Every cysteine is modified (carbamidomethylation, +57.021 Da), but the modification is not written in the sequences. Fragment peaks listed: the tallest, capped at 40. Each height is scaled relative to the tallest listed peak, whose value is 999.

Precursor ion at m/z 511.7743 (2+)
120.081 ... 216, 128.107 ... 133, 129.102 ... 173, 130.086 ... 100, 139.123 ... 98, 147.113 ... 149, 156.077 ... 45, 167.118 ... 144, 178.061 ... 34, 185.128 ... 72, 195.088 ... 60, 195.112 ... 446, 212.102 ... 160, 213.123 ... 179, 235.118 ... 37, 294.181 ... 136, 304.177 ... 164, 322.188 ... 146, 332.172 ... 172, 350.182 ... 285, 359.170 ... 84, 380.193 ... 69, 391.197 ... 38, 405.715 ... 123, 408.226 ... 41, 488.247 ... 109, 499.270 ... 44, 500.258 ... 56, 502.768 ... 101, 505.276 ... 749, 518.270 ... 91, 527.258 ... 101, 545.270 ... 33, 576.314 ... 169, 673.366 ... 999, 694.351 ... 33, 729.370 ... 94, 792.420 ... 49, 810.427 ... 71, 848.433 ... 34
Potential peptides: {"[+42.0106]-IGHPAPNFK": "good, 85%", "something unlisted": "speculative, 15%"}
Molecular formula: C48H71N13O12 | Matched intensity: 89% | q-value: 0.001 | Source protein: Peroxiredoxin-1 (PRDX1, Q06830) | Residues: 8-16 | Taxon: Homo sapiens | Measured neutral mass: 1021.534 Da
Identified fragments:
120.081 ... 216 imm(F), 128.107 ... 133 a1, 129.102 ... 173 y1-H2O, 130.086 ... 100 y1-NH3, 139.123 ... 98 ?, 147.113 ... 149 y1, 156.077 ... 45 ?, 167.118 ... 144 ?, 178.061 ... 34 ?, 185.128 ... 72 a2, 195.088 ... 60 internal-GH, 195.112 ... 446 b2-H2O, 212.102 ... 160 internal-PN, 213.123 ... 179 b2, 235.118 ... 37 internal-HP, 294.181 ... 136 y2, 304.177 ... 164 ?, 322.188 ... 146 a3, 332.172 ... 172 b3-H2O, 350.182 ... 285 b3, 359.170 ... 84 internal-PNF, 380.193 ... 69 internal-PAPN, 391.197 ... 38 y3-NH3, 405.715 ... 123 y7 2+, 408.226 ... 41 y3, 488.247 ... 109 y4-NH3, 499.270 ... 44 ?, 500.258 ... 56 b5-H2O, 502.768 ... 101 parent-H2O 2+, 505.276 ... 749 y4, 518.270 ... 91 b5, 527.258 ... 101 internal-PAPNF, 545.270 ... 33 ?, 576.314 ... 169 y5, 673.366 ... 999 y6, 694.351 ... 33 ?, 729.370 ... 94 b7, 792.420 ... 49 ?, 810.427 ... 71 y7, 848.433 ... 34 ?

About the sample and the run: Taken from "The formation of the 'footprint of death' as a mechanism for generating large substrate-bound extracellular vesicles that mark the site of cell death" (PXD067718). The specimen is from Homo sapiens. Sample details: strain: A431; treatment: BH3-mimetic cocktail (ABT-737 plus S63845); dose: 2.5 µM ABT-737, 0.5 µM S63845. Cleavage enzyme: trypsin. The instrument in this experiment was Orbitrap Eclipse; ions were fragmented by HCD.